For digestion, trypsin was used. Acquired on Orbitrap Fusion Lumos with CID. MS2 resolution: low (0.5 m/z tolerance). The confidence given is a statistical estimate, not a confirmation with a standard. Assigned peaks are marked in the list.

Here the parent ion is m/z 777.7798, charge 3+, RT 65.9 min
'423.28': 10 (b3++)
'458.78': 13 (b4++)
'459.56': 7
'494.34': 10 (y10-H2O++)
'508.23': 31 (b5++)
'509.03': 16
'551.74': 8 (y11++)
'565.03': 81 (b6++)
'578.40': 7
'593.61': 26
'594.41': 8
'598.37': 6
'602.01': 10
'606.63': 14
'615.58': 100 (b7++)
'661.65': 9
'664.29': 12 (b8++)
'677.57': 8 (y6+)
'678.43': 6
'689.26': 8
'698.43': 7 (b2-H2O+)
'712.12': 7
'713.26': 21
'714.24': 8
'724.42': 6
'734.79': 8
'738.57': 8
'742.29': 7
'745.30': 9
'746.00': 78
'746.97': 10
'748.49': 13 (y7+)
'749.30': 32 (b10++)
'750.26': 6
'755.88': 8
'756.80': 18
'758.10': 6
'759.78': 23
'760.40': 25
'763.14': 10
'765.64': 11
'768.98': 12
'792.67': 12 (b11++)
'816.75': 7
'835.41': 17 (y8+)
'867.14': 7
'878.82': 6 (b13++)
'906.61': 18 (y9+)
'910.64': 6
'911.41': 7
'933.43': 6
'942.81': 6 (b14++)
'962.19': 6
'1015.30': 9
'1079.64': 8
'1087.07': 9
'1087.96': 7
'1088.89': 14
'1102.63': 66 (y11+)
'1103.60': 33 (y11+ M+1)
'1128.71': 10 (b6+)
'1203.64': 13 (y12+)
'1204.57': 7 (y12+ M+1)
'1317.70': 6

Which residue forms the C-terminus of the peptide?
Arginine (R)

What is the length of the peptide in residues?
The peptide is 18 residues long.

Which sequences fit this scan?
* [+229.1629]-EK[+229.1629]EAVITPVASATQSVSR - high

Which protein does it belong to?
Retinoblastoma-like protein 1 (RBL1, P28749), residues 379 to 396.